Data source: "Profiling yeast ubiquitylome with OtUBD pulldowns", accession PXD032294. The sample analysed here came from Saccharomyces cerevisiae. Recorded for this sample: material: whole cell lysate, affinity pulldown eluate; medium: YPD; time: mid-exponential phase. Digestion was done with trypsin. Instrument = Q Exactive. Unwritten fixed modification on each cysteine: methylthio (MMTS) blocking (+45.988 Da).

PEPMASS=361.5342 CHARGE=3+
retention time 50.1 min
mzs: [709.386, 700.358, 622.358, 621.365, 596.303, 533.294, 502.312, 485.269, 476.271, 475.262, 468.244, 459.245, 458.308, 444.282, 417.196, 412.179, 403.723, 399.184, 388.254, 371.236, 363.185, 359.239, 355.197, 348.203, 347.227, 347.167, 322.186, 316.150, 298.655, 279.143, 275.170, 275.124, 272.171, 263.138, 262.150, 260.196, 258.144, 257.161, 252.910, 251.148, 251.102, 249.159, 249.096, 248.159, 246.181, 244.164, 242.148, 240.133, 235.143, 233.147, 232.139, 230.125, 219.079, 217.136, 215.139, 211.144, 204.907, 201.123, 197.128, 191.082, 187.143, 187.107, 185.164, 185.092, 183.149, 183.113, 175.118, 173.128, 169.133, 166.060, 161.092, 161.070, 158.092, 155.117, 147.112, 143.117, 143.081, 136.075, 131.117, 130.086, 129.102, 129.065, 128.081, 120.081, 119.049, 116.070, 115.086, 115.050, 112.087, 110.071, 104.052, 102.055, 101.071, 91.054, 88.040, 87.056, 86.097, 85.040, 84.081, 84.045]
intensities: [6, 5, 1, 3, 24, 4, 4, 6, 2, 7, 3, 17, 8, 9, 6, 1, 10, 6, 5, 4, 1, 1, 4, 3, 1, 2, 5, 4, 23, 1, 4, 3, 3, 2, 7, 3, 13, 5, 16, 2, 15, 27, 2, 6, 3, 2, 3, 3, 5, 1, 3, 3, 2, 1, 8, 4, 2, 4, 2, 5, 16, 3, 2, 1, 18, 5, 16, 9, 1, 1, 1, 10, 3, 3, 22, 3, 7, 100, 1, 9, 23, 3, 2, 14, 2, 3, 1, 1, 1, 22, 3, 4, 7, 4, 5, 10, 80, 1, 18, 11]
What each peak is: y1 175.118, y2 322.186, y3 459.245, y3++ 230.125, y4 596.303, y4++ 298.655, y5 709.386, y5++ 355.197, y6++ 403.723, y1-NH3 158.092, a2 249.159, IP-CO internal 183.149, IP internal 211.144, IH internal 251.148, HH internal 275.124, PIH internal 348.203, L/I immonium 86.097, H immonium 110.071, R-NH3 immonium 112.087, F immonium 120.081, Y immonium 136.075
Matches: {"YIPIHHFR": 0.99}
Modified residues: none | Molecular formula: C53H75N15O10 | Monoisotopic mass: 1081.5821 Da | Share of listed intensity explained: 49% | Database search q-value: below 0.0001 | From protein: Vacuolar protein sorting-associated protein 35 (VPS35, P34110) | Position in protein: 916-923 | Species: Saccharomyces cerevisiae | Residues whose order the peaks leave open: Y1-I2